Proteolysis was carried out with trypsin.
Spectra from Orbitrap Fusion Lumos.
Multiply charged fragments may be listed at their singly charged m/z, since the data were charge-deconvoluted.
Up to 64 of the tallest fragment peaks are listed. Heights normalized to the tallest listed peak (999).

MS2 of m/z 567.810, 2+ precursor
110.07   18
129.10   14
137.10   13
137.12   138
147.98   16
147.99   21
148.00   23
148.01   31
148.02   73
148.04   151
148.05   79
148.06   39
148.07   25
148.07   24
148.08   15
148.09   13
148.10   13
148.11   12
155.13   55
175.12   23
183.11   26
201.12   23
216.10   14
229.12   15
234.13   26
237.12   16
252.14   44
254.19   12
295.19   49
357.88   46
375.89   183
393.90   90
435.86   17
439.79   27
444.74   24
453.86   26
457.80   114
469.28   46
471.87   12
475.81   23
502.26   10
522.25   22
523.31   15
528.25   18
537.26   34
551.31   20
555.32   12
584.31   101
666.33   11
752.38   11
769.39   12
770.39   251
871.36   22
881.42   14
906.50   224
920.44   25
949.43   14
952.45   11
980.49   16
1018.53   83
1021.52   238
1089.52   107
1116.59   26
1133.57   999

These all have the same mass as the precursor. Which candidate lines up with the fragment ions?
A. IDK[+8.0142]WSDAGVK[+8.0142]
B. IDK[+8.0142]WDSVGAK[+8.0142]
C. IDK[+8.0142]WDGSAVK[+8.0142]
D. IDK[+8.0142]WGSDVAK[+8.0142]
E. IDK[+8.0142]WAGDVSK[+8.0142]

C fits best. Looking at matched b and y ions, we get 10 for A, 10 for B, 12 for C, 8 for D and 8 for E.

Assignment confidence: 99%
Annotation: 155.13 is y1+; 254.19 is y2+; 469.28 is y5+; 584.31 is y6+; 770.39 is y7+; 906.50 is y8+; 1021.52 is y9+; 229.12 is b2+; 551.31 is b4+; 666.33 is b5+; 881.42 is b8+; 980.49 is b9+; 137.12 is y1-H2O+; 752.38 is y7-H2O+; 502.26 is y9-H2O++; 201.12 is a2+; 523.31 is a4+; 216.10 is internal GSA